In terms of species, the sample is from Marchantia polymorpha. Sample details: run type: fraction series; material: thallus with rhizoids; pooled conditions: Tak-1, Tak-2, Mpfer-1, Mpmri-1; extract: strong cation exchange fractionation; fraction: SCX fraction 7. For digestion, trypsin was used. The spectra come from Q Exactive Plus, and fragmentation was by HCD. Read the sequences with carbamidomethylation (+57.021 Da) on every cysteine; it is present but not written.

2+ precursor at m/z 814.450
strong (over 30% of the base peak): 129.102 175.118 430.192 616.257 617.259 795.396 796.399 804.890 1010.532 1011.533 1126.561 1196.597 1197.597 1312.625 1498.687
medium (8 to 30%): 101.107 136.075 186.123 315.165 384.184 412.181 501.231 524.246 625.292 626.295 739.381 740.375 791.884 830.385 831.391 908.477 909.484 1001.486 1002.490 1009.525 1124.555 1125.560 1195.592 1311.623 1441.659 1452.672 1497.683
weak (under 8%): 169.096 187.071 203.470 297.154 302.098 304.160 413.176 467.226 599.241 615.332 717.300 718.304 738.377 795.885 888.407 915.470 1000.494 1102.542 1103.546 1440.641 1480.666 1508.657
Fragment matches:
y5	615.332
y9	915.470
y1-H2O	129.102
y10-H2O	1010.532
y10-NH3	1011.533
a1	101.107
Suggested sequence: KAAVETIAAASPIEEK (weak)
Likely co-fragmented peptide: KGEDADTLGLTGYER/2 at m/z 812.89, with y1 175.118, b2 186.123, y2 304.160, b3 315.165, b4 430.192, y3 467.226, b5 501.231, y4 524.246, b6 616.257, y5 625.292, b7 717.300, y6 738.377, y7 795.396, b8 830.385, y8 908.477, b10 1000.494, y9 1009.525, y10 1124.555, y11 1195.592